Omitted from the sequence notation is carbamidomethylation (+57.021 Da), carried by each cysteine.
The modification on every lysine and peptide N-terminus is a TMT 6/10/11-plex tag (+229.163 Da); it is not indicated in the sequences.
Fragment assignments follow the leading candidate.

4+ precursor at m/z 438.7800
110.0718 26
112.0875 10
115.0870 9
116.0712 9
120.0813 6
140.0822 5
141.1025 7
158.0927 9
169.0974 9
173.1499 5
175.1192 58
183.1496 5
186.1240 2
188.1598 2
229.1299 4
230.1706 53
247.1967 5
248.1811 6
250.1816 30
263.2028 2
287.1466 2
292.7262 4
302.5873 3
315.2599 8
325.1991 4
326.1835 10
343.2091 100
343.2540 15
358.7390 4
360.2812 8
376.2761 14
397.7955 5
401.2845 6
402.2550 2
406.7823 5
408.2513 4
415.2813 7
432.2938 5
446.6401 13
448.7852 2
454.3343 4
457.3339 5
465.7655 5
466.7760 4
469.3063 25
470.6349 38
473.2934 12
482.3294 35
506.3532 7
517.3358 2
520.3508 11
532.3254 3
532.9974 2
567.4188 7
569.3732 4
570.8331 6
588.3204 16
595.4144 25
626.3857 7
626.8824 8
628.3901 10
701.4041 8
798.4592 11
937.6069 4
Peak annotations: 175.1192 (y1+ +R), 343.2091 (y3+ +PA), 408.2513 (y5++ +KD), 465.7655 (y6++ +D), 570.8331 (y8++ +PL), 343.2540 (b1+ +L), 250.1816 (b2++ +R), 937.6069 (b6+), 469.3063 (b6++), 432.2938 (b7+++ +K), 470.6349 (b8+++ +D), 158.0927 (y1-NH3+), 229.1299 (y2-NH3+), 325.1991 (y3-H2O+), 326.1835 (y3-NH3+), 482.3294 (b2-NH3+), 595.4144 (b3-NH3+), 315.2599 (a1+), 141.1025 (PA-CO internal), 169.0974 (PA internal), 473.2934 (DK internal), 588.3204 (DKD internal), 701.4041 (LDKD internal), 798.4592 (PLDKD internal), 112.0875 (imm. R-NH3), 230.1706 (cleaved tag)
Best candidate: LRLPLDKDPAR
Match probability: 99%
Other contenders: none found
Formula: C73[13C]8H140N20[15N]2O20
Calculated monoisotopic mass: 1751.0823 Da
Precursor error: +4.9 ppm
Intensity explained: 69%
Bonds covered: 8 of 10
Taxon: Mus musculus
Neutral mass: 1751.091 Da
Residues the ladder does not order: P4-L5, P9-A10

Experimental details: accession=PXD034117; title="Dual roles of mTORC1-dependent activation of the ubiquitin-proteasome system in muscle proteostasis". The sample is from Mus musculus. Sample details: material: skeletal muscle. Proteolysis: trypsin. Acquisition instrument: Q Exactive HF.